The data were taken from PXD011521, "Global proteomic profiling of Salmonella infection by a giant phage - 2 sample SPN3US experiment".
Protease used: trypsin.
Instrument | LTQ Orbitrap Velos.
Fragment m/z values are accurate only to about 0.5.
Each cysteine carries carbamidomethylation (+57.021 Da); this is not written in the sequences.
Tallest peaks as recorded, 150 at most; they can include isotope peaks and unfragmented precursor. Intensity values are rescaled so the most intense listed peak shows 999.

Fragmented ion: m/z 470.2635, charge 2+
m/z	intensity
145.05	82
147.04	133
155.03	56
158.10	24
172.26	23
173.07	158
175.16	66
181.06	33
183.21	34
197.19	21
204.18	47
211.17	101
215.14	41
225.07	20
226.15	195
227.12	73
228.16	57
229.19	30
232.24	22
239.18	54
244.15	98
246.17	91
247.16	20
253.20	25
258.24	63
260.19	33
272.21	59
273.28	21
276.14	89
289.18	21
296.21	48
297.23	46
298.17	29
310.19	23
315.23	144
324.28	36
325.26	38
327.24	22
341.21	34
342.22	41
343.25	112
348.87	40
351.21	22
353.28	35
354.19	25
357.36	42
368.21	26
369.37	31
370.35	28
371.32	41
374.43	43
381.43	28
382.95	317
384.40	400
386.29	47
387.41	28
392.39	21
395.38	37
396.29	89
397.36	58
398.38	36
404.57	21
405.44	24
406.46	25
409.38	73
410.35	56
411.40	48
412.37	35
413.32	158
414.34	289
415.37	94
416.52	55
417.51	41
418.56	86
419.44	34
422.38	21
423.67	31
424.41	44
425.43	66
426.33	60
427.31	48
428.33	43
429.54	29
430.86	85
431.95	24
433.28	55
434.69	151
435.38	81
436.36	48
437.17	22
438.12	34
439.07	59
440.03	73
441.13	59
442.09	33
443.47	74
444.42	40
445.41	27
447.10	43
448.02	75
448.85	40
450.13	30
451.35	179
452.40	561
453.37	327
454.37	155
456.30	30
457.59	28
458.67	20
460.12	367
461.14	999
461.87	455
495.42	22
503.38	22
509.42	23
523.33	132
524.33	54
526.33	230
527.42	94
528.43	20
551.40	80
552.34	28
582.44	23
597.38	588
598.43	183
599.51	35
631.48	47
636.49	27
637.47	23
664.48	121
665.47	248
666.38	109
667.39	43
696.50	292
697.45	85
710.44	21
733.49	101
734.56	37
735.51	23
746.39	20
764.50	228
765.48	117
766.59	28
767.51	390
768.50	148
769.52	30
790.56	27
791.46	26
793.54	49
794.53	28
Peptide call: ATAVAIHEK, probability 0.99
Mods: none | Molecular formula: C41H70N12O13 | Matched intensity: 40% | Bonds covered: 7 of 8
What each peak is: a2 145.05, y1 147.04, b2 173.07, b3-H2O 226.15, b3 244.15, y2 276.14, a4 315.23, b4-H2O 325.26, b4 343.25, y7++ 384.40, b5-H2O 396.29, y3 413.32, b5 414.34, b5 isotope 415.37, p-H2O++ 461.14, y4 526.33, y5 597.38, y5 isotope 598.43, b7 664.48, y6 696.50, y6 isotope 697.45, y7 767.51, y7 isotope 768.50, b8 793.54, b8 isotope 794.53